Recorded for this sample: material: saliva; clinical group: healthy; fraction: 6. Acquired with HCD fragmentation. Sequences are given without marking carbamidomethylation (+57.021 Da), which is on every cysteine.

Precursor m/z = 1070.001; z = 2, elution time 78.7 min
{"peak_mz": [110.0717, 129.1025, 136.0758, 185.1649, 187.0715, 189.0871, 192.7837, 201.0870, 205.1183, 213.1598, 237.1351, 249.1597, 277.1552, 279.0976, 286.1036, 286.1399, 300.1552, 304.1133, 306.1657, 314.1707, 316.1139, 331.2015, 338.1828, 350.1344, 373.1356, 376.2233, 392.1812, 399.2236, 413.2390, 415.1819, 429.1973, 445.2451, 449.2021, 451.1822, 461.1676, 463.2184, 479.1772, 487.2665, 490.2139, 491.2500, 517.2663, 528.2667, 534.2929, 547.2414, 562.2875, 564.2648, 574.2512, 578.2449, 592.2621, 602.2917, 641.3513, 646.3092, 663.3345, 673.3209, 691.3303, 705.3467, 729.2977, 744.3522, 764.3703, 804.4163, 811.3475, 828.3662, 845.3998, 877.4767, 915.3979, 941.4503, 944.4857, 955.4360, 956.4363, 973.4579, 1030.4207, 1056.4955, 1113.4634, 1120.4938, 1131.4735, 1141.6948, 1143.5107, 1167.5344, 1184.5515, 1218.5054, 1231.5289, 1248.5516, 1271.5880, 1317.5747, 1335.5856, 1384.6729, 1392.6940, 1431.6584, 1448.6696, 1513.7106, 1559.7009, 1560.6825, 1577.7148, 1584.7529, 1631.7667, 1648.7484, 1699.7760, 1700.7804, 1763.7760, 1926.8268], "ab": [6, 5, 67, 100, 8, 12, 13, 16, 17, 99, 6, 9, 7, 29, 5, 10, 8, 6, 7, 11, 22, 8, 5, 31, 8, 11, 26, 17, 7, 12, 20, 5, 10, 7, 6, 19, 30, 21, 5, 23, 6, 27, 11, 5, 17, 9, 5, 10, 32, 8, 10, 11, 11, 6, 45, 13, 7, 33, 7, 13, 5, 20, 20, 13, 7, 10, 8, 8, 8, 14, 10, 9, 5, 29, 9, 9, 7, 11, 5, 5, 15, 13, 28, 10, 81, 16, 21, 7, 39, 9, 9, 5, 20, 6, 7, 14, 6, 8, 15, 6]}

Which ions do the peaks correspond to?
110.0717 → immonium H
136.0758 → immonium Y
185.1649 → a2
187.0715 → internal-DA
189.0871 → internal-TS
201.0870 → internal-AE
205.1183 → y2
213.1598 → b2
237.1351 → internal-HV
249.1597 → internal-LY-CO
277.1552 → internal-LY
279.0976 → internal-YD
286.1036 → internal-SDT-H2O
304.1133 → internal-SDT
306.1657 → y3
314.1707 → internal-AEL
316.1139 → internal-DAE
338.1828 → internal-THV
350.1344 → internal-YDA
376.2233 → b3
392.1812 → internal-LYD
429.1973 → internal-DAEL
463.2184 → internal-LYDA
479.1772 → internal-YDAE
490.2139 → y5-H2O
491.2500 → b4
534.2929 → a5
562.2875 → b5
663.3345 → a6
673.3209 → b6-H2O
691.3303 → b6
744.3522 → y7
804.4163 → b7
845.3998 → y8
956.4363 → y9-NH3
973.4579 → y9
1056.4955 → y10-CH4SO
1120.4938 → y10
1184.5515 → y11-CH4SO
1231.5289 → y11-NH3
1248.5516 → y11
1271.5880 → y12-CH4SO
1317.5747 → y12-H2O
1335.5856 → y12
1384.6729 → y13-CH4SO
1448.6696 → y13
1513.7106 → y14-CH4SO
1559.7009 → y14-H2O
1560.6825 → y14-NH3
1577.7148 → y14
1584.7529 → y15-CH4SO
1631.7667 → b14
1648.7484 → y15
1699.7760 → y16-CH4SO
1700.7804 → b15-H2O
1763.7760 → y16
1926.8268 → y17

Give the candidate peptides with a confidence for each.
VLYDAELSQM(+15.99)QTHVSDTSV, 99%

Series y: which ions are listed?
y2, y3, y7, y8, y9, y10, y11, y12, y13, y14, y15, y16 and y17.